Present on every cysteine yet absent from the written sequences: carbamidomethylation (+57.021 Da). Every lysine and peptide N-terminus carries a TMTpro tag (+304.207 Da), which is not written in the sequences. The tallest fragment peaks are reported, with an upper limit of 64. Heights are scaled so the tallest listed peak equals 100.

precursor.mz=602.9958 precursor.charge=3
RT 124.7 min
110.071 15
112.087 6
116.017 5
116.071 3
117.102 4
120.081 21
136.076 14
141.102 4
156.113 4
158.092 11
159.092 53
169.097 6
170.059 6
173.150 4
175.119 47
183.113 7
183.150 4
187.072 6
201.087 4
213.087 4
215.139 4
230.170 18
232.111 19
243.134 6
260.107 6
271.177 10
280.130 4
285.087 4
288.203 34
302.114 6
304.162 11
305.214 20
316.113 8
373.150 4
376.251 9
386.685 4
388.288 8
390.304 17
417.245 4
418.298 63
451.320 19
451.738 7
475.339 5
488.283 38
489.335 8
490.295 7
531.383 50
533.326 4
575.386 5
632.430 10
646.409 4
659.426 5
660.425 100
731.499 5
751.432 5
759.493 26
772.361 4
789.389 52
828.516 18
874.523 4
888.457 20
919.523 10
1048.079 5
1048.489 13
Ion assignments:
* 175.12 = y1
* 288.20 = y2
* 417.25 = y3
* 488.28 = y4
* 789.39 = y6
* 888.46 = y7
* 1048.49 = y8
* 418.30 = b1
* 531.38 = b2
* 660.43 = b3
* 759.49 = b4
* 919.52 = b5
* 158.09 = y1-NH3
* 271.18 = y2-NH3
* 772.36 = y6-NH3
* 386.69 = y6-NH3++
* 390.30 = a1
* 632.43 = a3
* 731.50 = a4
* 187.07 = int(DA)
* 201.09 = int(AE)
* 215.14 = int(LE-CO)
* 232.11 = int(VC-CO)
* 243.13 = int(LE)
* 260.11 = int(VC)
* 302.11 = int(WD)
* 316.11 = int(DAE)
* 373.15 = int(WDA)
* 112.09 = immonium R-NH3
* 159.09 = immonium W
* 305.21 = cleaved tag
Potential peptides:
1. ILEVCVWDAELR (prob. 99%)
Chemical formula: C75[13C]7H132N18[15N]2O23S
Monoisotopic mass: 1805.9670 Da
Share of listed intensity explained: 73%
Backbone bonds with an ion: 10 of 11
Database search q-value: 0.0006
Source protein: DnaJ homolog subfamily C member 3 (DNAJC3, Q13217)
Residues: 180-191
Residues whose order the peaks leave open: W7-D8

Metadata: Sample origin: Homo sapiens. The digesting enzyme was trypsin. MS2 spectra: HCD, acquired on Orbitrap Exploris 480.